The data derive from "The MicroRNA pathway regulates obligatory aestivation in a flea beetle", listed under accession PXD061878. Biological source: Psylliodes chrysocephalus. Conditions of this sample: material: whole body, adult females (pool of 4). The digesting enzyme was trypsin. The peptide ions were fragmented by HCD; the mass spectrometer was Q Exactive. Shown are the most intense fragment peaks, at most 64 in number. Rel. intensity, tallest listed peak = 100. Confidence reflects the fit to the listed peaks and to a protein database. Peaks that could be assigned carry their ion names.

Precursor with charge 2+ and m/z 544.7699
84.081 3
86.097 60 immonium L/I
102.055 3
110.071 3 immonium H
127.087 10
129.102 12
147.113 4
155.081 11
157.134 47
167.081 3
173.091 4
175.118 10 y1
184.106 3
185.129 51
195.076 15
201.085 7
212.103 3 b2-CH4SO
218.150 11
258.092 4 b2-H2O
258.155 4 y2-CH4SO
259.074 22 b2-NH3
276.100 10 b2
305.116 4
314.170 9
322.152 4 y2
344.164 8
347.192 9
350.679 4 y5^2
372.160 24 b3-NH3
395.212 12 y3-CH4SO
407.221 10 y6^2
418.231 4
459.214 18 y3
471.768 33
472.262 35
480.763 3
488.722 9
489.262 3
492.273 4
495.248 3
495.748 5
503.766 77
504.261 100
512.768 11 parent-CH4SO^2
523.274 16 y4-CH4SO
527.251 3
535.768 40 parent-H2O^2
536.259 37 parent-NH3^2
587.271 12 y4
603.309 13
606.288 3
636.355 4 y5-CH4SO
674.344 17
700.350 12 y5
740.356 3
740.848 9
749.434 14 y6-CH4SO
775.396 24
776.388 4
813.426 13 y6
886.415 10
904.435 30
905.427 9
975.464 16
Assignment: QM(ox)LLQHM(ox)R (confident, 99%)
PTMs: oxidation on M2 and oxidation on M7
Molecular formula: C44H77N15O13S2
Theoretical neutral mass: 1087.5267 Da
Precursor error: -1.3 ppm
Explained intensity: 36%
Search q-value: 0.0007
Neutral mass: 1087.525 Da
Another precursor seems to contribute: LAETANAAEAK (2+), giving y1 147.113, b2 185.129, y2 218.150, b3 314.170, y3 347.192, y5 489.262, y6 603.309, y7 674.344, y9 904.435, y10 975.464